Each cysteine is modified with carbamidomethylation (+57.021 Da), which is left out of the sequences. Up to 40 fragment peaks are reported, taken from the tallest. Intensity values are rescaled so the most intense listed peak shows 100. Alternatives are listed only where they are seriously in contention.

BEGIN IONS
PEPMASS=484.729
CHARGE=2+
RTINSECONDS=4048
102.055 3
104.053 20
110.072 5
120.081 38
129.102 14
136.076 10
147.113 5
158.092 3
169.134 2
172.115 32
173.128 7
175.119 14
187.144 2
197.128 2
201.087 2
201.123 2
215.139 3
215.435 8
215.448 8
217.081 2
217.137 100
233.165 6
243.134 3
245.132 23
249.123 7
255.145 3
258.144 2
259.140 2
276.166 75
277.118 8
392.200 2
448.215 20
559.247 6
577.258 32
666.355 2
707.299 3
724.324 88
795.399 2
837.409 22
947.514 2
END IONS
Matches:
1. MLFEGDTR (99%)
Calculated monoisotopic mass: 967.4433 Da | Intensity explained: 79% | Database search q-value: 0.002 | Neutral mass: 967.443 Da
Assignments:
217.137 → a2+
724.324 → y6+
276.166 → y2+
120.081 → F immonium
577.258 → y5+
245.132 → b2+
837.409 → y7+
448.215 → y4+
104.053 → M immonium
175.119 → y1+
277.118 → int FE
249.123 → int FE-CO
559.247 → y5-H2O+
102.055 → E immonium
158.092 → y1-NH3+
707.299 → y6-NH3+
392.200 → b3+
259.140 → y2-NH3+
217.081 → int DT

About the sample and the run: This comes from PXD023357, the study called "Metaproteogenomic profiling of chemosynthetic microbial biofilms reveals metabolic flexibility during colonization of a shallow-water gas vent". Sample details: organism: microbial mat metagenome (Epsilon- and Gammaproteobacteria); material: filamentous microbial biofilm; setting: shallow-water marine gas vent, about 3 m depth; extract: total protein, Laemmli buffer and urea, in-gel trypsin digest; method: label-free nanoLC-MS/MS, C18, Q Exactive HF, data-dependent acquisition. The proteins had been digested by trypsin.